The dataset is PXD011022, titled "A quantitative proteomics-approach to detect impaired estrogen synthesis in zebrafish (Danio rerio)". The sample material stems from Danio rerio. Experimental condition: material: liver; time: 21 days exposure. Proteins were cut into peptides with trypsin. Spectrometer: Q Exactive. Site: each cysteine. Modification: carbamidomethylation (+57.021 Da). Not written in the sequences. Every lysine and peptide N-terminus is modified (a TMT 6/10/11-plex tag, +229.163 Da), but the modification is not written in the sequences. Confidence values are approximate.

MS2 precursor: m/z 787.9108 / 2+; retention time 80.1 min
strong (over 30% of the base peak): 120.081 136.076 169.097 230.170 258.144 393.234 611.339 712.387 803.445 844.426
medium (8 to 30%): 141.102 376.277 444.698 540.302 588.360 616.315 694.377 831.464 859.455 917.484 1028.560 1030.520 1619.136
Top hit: YFATFGNLSSPAA
ID confidence: strong
Alternatives: -
Mods: only the fixed ones
Matched intensity: 74%
Bonds covered: 7 of 12
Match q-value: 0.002
Stretches of unproven order: G6-N7, L8-S10, P11-A13
Annotation:
| m/z | ion |
|---|---|
| 120.081 | immonium F |
| 230.170 | whole tag |
| 136.076 | immonium Y |
| 712.387 | b4 |
| 169.097 | internal PA |
| 611.339 | b3 |
| 258.144 | y3 |
| 393.234 | b1 |
| 141.102 | internal PA-28 |
| 540.302 | b2 |
| 1030.520 | b7 |
| 859.455 | b5 |
| 694.377 | b4-18 |
| 831.464 | a5 |